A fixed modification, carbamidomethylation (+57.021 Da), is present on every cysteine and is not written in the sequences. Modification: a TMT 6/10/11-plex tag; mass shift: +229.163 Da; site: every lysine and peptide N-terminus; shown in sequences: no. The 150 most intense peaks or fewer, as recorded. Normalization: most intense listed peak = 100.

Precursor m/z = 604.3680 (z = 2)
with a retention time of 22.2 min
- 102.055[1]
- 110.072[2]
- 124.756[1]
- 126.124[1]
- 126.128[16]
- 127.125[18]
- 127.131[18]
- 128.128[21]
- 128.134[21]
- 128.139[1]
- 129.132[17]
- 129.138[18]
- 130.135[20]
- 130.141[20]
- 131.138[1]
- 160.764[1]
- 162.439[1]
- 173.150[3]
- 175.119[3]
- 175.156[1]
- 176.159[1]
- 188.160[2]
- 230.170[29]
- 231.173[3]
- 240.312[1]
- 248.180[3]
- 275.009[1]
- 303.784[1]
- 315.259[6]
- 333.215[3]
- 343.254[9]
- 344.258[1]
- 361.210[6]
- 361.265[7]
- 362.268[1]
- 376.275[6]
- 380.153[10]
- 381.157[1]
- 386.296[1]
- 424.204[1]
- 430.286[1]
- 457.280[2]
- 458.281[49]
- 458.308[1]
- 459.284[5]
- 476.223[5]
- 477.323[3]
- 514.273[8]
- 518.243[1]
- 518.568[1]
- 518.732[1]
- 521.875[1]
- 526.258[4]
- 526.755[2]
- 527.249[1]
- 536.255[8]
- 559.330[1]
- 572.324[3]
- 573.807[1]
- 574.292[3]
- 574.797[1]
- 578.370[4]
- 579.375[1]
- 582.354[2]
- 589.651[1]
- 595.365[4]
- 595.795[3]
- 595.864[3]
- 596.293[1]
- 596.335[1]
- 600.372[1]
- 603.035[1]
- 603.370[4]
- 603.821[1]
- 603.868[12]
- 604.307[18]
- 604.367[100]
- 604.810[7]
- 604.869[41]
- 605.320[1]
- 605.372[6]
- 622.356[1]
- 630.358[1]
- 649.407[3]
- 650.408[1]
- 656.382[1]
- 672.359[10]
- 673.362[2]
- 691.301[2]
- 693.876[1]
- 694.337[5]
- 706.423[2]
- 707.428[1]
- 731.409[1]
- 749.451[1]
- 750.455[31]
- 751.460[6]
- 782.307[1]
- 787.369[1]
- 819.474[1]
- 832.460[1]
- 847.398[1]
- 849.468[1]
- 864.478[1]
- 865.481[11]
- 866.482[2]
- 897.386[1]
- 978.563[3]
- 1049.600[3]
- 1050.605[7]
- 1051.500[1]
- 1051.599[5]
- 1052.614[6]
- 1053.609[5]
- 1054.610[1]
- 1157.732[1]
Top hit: LN[Deamidated]TATTK
How sure: confident, 99%
Other candidates: none found
Mods: deamidation on N2
Calculated mass: 1206.7225 Da
Precursor error: -0.9 ppm
Explained intensity: 71%
Cleavages seen: 6 of 6
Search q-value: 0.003
Annotation: 126.124 = reporter, 126.128 = reporter, 127.125 = reporter, 127.131 = reporter, 128.128 = reporter, 128.134 = reporter, 128.139 = reporter, 129.132 = reporter, 129.138 = reporter, 130.135 = reporter, 130.141 = reporter, 131.138 = reporter, 230.170 = intact tag, 231.173 = intact tag isotope, 315.259 = a1, 343.254 = b1, 344.258 = b1 isotope, 376.275 = y1, 430.286 = a2, 458.281 = b2, 459.284 = b2 isotope, 477.323 = y2, 559.330 = b3, 578.370 = y3, 579.375 = y3 isotope, 595.365 = precursor-H2O++, 595.864 = precursor-H2O++ isotope, 604.367 = precursor++, 604.869 = precursor++ isotope, 605.372 = precursor++ 2nd isotope, 649.407 = y4, 650.408 = y4 isotope, 731.409 = b5, 750.455 = y5, 751.460 = y5 isotope, 832.460 = b6, 865.481 = y6, 866.482 = y6 isotope

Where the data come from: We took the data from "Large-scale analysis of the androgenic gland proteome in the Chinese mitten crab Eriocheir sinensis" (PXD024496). Sample origin: Eriocheir sinensis. Conditions of this sample: material: androgenic gland. Digest: trypsin. The mass spectrometer used was Q Exactive HF, with HCD as the fragmentation method.